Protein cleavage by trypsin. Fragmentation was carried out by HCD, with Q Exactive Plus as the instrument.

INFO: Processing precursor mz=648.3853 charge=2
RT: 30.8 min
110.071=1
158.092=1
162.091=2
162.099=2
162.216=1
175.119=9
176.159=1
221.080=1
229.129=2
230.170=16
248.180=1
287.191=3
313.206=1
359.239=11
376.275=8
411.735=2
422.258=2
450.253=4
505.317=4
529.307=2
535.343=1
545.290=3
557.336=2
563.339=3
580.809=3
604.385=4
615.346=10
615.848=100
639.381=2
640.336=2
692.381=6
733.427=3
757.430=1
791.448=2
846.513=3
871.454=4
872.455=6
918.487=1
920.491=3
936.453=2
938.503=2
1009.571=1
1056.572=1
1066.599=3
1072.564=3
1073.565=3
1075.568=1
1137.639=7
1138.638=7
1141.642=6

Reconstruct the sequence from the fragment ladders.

The neutral mass of the precursor (m/z 648.3853, 2+) is 1294.756 Da.

With water plus a proton (19.018) as the starting point, the y ladder from the C-terminus reads:
y1 376.275: +357.257 = K(+229.16)
y2 505.317: +129.042 = E
y3 604.385: +99.068 = V
y4 733.427: +129.042 = E
y5 846.513: +113.086 = L/I
y6 1009.571: +163.058 = Y
What remains between the final y ion and the whole peptide (MH+)? 286.19 = G with the terminal +229.16

b ladder as read from the N-terminus, with a proton (1.007) as the base:
b1 287.191: +286.184 = G with the terminal +229.16
b2 450.253: +163.062 = Y
b3 563.339: +113.086 = L/I
b4 692.381: +129.042 = E
b5 791.448: +99.067 = V
b6 920.491: +129.043 = E
Between the last b ion and the whole peptide (MH+ - H2O): 357.26 = K(+229.16)

Sequence matched: (+229.16)-GYLEVEK(+229.16) (theoretical mass 1294.754 Da). The masses do not tell L from I, so that choice is not read from the ladders.

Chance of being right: 0.99
Labelled peaks:
230.170  intact tag
287.191  b1
376.275  y1
422.258  a2
450.253  b2
505.317  y2
535.343  a3
563.339  b3
604.385  y3
639.381  precursor-H2O++
692.381  b4
733.427  y4
791.448  b5
846.513  y5
920.491  b6
1009.571  y6